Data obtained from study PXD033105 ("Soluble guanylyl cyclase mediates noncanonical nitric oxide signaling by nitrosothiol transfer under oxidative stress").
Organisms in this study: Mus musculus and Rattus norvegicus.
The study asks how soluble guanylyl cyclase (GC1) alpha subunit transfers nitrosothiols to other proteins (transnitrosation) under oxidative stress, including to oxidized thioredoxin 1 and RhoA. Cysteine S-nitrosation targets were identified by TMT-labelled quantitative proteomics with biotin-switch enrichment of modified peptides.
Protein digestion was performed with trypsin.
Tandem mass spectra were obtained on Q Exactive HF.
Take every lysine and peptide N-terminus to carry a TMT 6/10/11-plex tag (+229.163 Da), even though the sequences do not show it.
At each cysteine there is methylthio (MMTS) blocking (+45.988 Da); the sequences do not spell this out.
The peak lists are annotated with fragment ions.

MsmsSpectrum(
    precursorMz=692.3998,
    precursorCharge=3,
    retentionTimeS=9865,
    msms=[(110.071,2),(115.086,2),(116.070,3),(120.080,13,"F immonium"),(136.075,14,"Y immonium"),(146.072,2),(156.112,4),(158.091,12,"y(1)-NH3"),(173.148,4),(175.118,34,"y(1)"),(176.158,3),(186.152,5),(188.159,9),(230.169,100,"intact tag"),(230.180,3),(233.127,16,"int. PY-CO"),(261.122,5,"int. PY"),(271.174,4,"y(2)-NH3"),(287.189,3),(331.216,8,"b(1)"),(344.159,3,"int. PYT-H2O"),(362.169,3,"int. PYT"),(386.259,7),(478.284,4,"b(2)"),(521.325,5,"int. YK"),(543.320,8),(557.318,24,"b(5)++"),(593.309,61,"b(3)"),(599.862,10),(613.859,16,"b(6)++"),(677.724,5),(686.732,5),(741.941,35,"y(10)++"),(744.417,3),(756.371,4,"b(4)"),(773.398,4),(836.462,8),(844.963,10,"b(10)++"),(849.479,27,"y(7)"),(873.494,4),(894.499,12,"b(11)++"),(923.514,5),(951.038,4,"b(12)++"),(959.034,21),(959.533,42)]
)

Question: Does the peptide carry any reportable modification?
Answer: None to report.

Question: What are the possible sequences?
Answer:
- TFDYKIPYTTVLR | 99%

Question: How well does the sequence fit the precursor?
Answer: Using the theoretical m/z of 692.4029, one obtains an error of -4.5 ppm.

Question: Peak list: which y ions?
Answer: y1, y7 and y10.

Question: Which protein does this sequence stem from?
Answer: FACT complex subunit SSRP1 (Ssrp1, Q08943, Mus musculus), residues 229 to 241 (other genes whose proteins hold it: 1).

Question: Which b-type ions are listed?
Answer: b1, b2, b3, b4, b5, b6, b10, b11 and b12.